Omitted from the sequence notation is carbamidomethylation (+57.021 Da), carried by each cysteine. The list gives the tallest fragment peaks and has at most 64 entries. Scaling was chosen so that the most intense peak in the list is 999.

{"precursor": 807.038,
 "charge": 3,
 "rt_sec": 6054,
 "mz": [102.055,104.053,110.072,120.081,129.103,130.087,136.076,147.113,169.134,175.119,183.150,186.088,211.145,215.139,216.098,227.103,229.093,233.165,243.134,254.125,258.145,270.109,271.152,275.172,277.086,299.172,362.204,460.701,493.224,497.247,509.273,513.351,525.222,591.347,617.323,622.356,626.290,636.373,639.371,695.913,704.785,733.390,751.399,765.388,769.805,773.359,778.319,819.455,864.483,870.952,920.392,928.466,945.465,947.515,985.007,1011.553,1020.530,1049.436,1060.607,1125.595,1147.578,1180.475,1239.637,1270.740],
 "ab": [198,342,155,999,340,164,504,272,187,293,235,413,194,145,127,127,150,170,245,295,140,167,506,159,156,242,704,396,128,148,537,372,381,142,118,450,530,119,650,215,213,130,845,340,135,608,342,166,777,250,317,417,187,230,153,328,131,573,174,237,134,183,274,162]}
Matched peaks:
  147.113 y1 +K
  275.172 y2 +Q
  362.204 y3 +S
  509.273 y4 +F
  622.356 y5 +L
  751.399 y6 +E
  864.483 y7 +I
  1011.553 y8 +F
  1125.595 y9 +N
  1239.637 y10 +N
  271.152 b2 +NR
  497.247 b4 +PE
  626.290 b5 +E
  773.359 b6 +F
  920.392 b7 +M[+15.9949]
  460.701 b7(2+)
  1049.436 b8 +E
  525.222 b8(2+)
  1180.475 b9 +M
  704.785 b11(2+) +NN
  778.319 b12(2+) +F
  129.103 y1-H2O
  130.087 y1-NH3
  258.145 y2-NH3
  733.390 y6-H2O
  254.125 b2-NH3
  769.805 b12-NH3(2+)
  215.139 int. IE-CO
  216.098 int. SQ
  227.103 int. PE
  229.093 int. NN
  243.134 int. IE
  277.086 int. M[+15.9949]E
  102.055 imm E
  104.053 imm M
  120.081 imm F
Possible sequences:
  NRPEEFM[+15.9949]EMNNFIELFSQK	99%
PTMs: oxidation on M7; Molecular formula: C106H159N27O34S2; Calculated monoisotopic mass: 2418.0984 Da; Share of listed intensity explained: 65%; From protein: Sorting nexin-7 (SNX7, Q9UNH6); Location: 181-199; Protein's organism: Homo sapiens; Precursor neutral mass: 2418.092 Da

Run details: The sample analysed here came from Homo sapiens. Sample conditions: material: bladder tissue; method: LC-MS/MS, Q Exactive HF. The digestion used trypsin. The experiment used HCD for fragmentation.